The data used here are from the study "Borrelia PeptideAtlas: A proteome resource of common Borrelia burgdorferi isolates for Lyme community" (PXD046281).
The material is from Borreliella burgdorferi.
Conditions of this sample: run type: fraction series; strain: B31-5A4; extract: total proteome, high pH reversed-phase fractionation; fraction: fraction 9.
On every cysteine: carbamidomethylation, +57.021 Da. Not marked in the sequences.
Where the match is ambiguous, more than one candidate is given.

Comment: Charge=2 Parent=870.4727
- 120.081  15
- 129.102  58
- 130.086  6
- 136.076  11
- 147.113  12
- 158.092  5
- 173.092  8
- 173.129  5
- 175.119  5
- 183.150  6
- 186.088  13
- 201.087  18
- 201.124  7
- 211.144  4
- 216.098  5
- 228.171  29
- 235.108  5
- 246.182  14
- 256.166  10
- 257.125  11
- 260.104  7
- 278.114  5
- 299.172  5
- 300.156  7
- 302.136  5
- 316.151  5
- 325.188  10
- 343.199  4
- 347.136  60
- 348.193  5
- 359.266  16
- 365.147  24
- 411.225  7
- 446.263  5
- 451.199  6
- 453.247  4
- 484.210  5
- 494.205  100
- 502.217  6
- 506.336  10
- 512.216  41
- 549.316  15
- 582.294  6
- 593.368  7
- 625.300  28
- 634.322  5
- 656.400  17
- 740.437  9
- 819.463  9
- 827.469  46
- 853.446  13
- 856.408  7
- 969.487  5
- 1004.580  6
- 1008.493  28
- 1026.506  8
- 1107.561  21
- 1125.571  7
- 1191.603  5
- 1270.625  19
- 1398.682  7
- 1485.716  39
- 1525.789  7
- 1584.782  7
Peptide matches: unidentified